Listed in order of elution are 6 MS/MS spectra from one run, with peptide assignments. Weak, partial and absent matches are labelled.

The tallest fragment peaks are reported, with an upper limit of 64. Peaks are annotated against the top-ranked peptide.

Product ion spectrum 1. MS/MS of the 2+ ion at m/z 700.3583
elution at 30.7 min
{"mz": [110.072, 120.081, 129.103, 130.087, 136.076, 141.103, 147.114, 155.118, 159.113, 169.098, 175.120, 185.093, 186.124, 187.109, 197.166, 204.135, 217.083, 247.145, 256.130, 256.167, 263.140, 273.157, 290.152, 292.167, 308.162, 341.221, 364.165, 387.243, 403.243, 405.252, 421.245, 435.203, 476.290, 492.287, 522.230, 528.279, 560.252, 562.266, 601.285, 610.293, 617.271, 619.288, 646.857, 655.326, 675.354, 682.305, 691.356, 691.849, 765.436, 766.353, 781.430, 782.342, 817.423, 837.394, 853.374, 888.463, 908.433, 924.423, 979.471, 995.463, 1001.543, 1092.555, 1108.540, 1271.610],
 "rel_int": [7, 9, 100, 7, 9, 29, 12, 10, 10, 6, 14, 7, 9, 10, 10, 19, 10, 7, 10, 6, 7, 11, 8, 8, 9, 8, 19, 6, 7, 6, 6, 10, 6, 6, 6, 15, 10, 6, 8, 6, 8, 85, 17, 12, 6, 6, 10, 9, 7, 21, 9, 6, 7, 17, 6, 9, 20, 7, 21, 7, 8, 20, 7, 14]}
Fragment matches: none
Putative peptide: unassigned

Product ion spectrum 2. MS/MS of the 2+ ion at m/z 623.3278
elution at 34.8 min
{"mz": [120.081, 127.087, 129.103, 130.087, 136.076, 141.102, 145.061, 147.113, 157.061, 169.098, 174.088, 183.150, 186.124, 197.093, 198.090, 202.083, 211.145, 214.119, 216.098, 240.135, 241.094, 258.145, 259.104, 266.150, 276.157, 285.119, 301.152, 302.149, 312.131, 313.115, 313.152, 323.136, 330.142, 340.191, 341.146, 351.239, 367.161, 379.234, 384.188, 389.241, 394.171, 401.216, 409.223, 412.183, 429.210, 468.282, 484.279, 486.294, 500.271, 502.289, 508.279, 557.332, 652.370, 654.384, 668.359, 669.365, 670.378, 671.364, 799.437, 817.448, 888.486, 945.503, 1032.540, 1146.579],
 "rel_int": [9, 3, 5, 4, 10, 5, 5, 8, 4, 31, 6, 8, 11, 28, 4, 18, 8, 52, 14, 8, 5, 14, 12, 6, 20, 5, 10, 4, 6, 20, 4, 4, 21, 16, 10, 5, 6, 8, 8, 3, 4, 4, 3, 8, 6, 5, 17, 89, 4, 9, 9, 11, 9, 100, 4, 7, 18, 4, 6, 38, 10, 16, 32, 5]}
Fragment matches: 147.113 y1+; 276.157 y2+; 389.241 y3+; 486.294 y4+; 557.332 y5+; 670.378 y6+; 817.448 y7+; 888.486 y8+; 945.503 y9+; 1032.540 y10+; 1146.579 y11+; 214.119 b2+; 301.152 b3+; 429.210 b5+; 129.103 y1-H2O+; 130.087 y1-NH3+; 258.145 y2-H2O+; 468.282 y4-H2O+; 652.370 y6-H2O+; 799.437 y7-H2O+; 197.093 b2-NH3+; 341.146 b4-NH3+; 412.183 b5-NH3+; 186.124 a2+; 401.216 a5+; 141.102 AP-CO internal; 145.061 SG internal; 169.098 AP internal; 174.088 NS-CO internal; 183.150 PI-CO internal; 198.090 SGA-H2O internal; 202.083 NS internal; 211.145 PI internal; 216.098 SGA internal; 241.094 NSG-H2O internal; 259.104 NSG internal; 330.142 NSGA internal; 340.191 PIE internal; 120.081 imm. F
Putative peptide: VNSGAFP(+15.99)APIEK, 75%

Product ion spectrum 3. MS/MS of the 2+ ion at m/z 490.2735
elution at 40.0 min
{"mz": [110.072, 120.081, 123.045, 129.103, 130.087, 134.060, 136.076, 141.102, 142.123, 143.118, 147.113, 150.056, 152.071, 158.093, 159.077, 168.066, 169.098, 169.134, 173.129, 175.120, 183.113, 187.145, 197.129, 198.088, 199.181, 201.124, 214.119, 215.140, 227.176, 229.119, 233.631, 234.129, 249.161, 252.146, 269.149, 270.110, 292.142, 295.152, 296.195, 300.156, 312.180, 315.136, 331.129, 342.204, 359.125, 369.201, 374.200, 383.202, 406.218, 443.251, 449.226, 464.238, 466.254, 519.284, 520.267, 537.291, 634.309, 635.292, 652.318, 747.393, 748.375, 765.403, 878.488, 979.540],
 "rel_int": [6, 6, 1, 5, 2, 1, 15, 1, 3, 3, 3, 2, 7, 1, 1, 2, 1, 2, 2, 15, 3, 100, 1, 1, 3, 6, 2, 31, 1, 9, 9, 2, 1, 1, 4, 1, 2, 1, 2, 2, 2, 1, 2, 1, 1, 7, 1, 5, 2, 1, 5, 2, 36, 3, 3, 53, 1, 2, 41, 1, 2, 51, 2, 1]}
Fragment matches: 175.120 y1+; 312.180 y2+; 369.201 y3+; 466.254 y4+; 233.631 y4++; 537.291 y5+; 269.149 y5++; 652.318 y6+; 765.403 y7+; 383.202 y7++; 878.488 y8+; 215.140 b2+; 443.251 b4+; 158.093 y1-NH3+; 295.152 y2-NH3+; 449.226 y4-NH3+; 520.267 y5-NH3+; 634.309 y6-H2O+; 635.292 y6-NH3+; 747.393 y7-H2O+; 748.375 y7-NH3+; 374.200 y7-H2O++; 197.129 b2-H2O+; 187.145 a2+; 979.540 prec+; 141.102 AP-CO internal; 169.098 AP internal; 199.181 II-CO internal; 201.124 ID-CO internal; 227.176 II internal; 229.119 ID internal; 292.142 PGH internal; 300.156 IDA internal; 342.204 IID internal; 110.072 imm. H
Putative peptide: TIIDAPGHR, 99%
PTMs: none | Intensity explained: 84% | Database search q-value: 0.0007

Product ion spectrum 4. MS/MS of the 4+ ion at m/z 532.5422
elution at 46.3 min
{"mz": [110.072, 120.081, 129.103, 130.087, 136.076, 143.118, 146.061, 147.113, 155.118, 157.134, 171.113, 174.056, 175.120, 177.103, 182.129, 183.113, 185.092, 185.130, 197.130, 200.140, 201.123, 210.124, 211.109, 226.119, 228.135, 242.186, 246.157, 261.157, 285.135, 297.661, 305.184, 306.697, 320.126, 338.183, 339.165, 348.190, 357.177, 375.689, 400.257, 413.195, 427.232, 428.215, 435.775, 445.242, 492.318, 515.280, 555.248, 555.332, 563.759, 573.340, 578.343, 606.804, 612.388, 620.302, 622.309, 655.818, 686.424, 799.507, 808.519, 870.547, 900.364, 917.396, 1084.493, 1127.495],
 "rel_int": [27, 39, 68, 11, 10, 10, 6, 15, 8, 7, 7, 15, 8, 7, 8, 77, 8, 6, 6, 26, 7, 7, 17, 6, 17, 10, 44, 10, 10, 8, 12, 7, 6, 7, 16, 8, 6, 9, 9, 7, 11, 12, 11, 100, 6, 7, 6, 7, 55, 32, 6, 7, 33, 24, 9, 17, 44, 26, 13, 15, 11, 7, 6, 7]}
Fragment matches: none
Putative peptide: no peptide assigned

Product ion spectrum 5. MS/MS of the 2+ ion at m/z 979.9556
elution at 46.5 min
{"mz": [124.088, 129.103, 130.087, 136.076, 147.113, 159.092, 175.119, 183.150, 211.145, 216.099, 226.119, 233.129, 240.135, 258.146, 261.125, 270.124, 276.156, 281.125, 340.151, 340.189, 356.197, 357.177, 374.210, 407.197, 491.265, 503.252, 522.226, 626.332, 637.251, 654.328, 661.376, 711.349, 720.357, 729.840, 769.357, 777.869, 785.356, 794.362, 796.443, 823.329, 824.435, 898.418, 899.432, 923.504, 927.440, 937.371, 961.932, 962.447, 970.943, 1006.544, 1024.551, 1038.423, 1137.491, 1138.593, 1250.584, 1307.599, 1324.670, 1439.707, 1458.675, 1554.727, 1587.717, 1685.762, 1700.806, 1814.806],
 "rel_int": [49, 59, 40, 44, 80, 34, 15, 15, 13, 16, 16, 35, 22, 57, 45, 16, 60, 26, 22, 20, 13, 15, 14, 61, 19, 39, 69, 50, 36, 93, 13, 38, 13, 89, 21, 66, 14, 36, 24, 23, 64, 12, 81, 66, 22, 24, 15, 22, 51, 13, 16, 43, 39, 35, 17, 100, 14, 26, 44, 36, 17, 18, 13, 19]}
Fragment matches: none
Putative peptide: no peptide assigned

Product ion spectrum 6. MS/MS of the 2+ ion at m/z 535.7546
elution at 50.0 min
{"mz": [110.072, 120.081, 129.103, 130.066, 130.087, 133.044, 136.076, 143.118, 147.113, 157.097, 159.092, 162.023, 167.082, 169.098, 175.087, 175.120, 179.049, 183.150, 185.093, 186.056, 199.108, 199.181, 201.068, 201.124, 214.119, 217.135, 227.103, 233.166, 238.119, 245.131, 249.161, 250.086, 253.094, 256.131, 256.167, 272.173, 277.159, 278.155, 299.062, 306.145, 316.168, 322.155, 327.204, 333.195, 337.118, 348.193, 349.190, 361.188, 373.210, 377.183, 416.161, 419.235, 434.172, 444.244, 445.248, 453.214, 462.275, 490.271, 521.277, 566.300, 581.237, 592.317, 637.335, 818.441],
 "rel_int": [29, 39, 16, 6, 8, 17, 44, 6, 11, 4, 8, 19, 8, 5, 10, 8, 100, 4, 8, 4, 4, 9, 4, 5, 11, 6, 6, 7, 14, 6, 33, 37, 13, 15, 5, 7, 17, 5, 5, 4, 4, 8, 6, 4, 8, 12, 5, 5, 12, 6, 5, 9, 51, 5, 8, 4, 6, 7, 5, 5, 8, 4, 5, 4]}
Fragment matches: 179.049 y1+; 250.086 y2+; 337.118 y3+; 434.172 y4+; 581.237 y5+; 277.159 b2+; 348.193 b3+; 419.235 b4+; 490.271 b5+; 637.335 b6+; 416.161 y4-H2O+; 249.161 a2+; 462.275 a5+; 157.097 PS-CO internal; 167.082 PS-H2O internal; 185.093 PS internal; 214.119 AAA internal; 217.135 FP-CO internal; 238.119 PSA-H2O internal; 245.131 FP internal; 256.131 PSA internal; 256.167 LAA internal; 316.168 AFP internal; 327.204 LAAA internal; 361.188 AAAF internal; 120.081 imm. F; 133.044 imm. C(cam); 136.076 imm. Y
Putative peptide: YLAAAFPSAC(+57.02), 99%
PTMs: carbamidomethylation on C10 | Intensity explained: 64% | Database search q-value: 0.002 | Organism: Homo sapiens

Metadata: Organism of origin: Homo sapiens. The digest was prepared with trypsin. Measured on Q Exactive (HCD).